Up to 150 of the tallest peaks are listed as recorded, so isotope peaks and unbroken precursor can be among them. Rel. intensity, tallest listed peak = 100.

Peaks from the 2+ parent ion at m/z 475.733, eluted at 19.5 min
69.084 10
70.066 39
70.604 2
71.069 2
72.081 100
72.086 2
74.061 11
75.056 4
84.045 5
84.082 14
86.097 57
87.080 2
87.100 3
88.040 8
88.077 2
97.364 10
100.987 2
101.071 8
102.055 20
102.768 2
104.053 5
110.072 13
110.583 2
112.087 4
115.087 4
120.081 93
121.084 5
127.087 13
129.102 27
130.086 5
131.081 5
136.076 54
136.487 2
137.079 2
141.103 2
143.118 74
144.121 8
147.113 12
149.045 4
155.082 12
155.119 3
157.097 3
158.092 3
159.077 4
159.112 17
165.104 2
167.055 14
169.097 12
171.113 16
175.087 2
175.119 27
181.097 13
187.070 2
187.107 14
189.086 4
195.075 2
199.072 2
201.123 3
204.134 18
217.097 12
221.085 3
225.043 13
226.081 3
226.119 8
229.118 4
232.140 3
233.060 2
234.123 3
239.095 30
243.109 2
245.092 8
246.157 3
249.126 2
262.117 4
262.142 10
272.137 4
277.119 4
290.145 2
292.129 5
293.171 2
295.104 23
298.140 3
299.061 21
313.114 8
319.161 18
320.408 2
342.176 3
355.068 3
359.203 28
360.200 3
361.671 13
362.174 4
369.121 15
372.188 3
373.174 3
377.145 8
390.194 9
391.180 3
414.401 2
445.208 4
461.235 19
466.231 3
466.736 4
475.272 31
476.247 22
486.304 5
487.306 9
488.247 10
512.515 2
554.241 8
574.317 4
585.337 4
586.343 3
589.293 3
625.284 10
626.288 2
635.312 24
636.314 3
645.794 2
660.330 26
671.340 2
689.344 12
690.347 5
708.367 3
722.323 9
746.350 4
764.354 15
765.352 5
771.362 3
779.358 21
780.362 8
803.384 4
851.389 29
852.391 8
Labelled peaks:
175.119 → y1+
359.203 → y3+
488.247 → y4+
635.312 → y5+
764.354 → y6+
851.389 → y7+
187.107 → b2+
158.092 → y1-NH3+
342.176 → y3-NH3+
746.350 → y6-H2O+
169.097 → b2-H2O+
298.140 → b3-H2O+
445.208 → b4-H2O+
159.112 → a2+
70.066 → Imm-P
72.081 → Imm-V
84.045 → Imm-E-H2O
102.055 → Imm-E
112.087 → Imm-R-NH3
120.081 → Imm-F
71.069 → Imm-P isotope
121.084 → Imm-F isotope
636.314 → y5+ isotope
765.352 → y6+ isotope
852.391 → y7+ isotope
Match: VSEFEPSR
Chance of being right: 99%
Competing matches: none in contention
Modified residues: none
Formula: C41H63N11O15
Theoretical neutral mass: 949.4505 Da
Bond coverage: 6 of 7
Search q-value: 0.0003
From protein: Aspartate/glutamate leucyltransferase (bpt, A1B416)
Position in protein: 76-83
Species: Paracoccus denitrificans
Observed mass: 949.451 Da
Stretches of unproven order: P6-S7

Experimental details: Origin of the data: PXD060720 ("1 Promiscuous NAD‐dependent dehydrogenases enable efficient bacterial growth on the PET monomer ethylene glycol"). The specimen is from Paracoccus denitrificans SD1. Experimental condition: material: cells. Enzymatic digestion was performed using trypsin. Spectra were acquired by HCD fragmentation; the instrument was Orbitrap Exploris 480.